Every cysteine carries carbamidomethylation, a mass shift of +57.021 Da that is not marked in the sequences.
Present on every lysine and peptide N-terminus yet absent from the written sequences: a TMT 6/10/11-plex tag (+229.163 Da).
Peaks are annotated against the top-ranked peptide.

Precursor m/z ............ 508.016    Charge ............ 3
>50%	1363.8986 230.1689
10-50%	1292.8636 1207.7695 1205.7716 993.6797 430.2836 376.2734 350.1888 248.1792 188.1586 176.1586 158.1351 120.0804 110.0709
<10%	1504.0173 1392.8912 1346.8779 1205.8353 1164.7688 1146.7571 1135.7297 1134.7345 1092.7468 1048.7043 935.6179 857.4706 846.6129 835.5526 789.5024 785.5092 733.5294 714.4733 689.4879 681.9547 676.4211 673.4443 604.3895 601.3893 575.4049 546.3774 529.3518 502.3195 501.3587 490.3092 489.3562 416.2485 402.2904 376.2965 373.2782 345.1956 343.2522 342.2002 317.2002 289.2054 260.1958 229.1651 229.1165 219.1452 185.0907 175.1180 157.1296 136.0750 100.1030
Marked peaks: 120.08 is immonium F, 230.17 is tag ion, 289.21 is a1, 317.20 is b1, 376.27 is y1, 402.29 is a2, 430.28 is b2, 501.36 is a3, 529.35 is b3, 676.42 is b4, 733.53 is y2, 789.50 is b5, 846.61 is y3, 993.68 is y4, 1092.75 is y5, 1146.76 is b6, 1205.84 is y6
First choice: SLVFLKK 0.99
Modified residues: only the fixed ones
Theoretical neutral mass: 1521.0263 Da
Cleavages seen: 6 of 6
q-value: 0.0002
Protein: Spectrin beta chain (NEMVEDRAFT_v1g165235, A7S1C0)
Taxon: Nematostella vectensis

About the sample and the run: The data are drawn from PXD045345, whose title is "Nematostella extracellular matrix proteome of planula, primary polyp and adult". Material from Nematostella vectensis was analysed. Recorded for this sample: material: decellularized mesoglea (extracellular matrix). Digestion enzyme: trypsin. Analysis was carried out on Q Exactive.